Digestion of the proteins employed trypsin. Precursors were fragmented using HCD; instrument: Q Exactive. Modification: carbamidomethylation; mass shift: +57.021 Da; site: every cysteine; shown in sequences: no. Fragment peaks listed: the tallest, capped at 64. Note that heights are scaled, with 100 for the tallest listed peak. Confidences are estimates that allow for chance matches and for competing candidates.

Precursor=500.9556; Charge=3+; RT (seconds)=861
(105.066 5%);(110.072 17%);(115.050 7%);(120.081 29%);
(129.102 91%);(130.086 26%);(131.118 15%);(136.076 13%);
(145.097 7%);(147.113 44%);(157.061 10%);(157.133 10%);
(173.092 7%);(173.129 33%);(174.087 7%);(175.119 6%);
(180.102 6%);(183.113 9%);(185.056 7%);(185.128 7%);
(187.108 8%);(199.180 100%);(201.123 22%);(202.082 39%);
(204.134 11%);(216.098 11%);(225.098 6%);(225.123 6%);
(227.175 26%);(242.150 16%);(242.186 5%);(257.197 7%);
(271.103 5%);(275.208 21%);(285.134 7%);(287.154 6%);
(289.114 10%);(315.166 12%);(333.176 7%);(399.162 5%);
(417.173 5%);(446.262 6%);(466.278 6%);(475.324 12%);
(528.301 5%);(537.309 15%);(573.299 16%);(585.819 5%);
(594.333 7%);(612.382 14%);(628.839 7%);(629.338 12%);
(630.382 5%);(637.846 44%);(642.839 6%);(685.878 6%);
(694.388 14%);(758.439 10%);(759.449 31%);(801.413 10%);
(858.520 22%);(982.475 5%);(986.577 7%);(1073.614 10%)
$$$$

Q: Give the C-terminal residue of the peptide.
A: Lysine, i.e. K.

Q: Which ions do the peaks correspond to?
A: 147.113 y1, 275.208 y2, 475.324 y4, 612.382 y5, 759.449 y6, 858.520 y7, 986.577 y8, 1073.614 y9, 537.309 y9 2+, 594.333 y10 2+, 637.846 y11 2+, 694.388 y12 2+, 227.175 b2, 129.102 y1-H2O, 130.086 y1-NH3, 257.197 y2-H2O, 528.301 y9-H2O 2+, 585.819 y10-NH3 2+, 628.839 y11-H2O 2+, 629.338 y11-NH3 2+, 685.878 y12-NH3 2+, 199.180 a2, 173.129 int(LS-CO), 174.087 int(SN-CO), 183.113 int(LS-H2O), 201.123 int(LS), 202.082 int(SN), 216.098 int(SQ), 225.098 int(HS), 242.186 int(IK), 271.103 int(SNS-H2O), 285.134 int(FH), 289.114 int(SNS), 315.166 int(LSN), 417.173 int(SNSQ), 466.278 int(HSIK), 110.072 imm H, 120.081 imm F

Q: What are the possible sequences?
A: ILSNSQVFHSIKK [0.99]

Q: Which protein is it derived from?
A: Colicin V production protein (Cthe_2712, A3DIY2, Acetivibrio thermocellus), residues 51 to 63.

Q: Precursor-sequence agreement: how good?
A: Referenced to the computed m/z of 500.9559, the error is -0.7 ppm.

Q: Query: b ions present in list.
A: b2.

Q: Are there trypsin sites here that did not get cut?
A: Uncut after K12; total 1.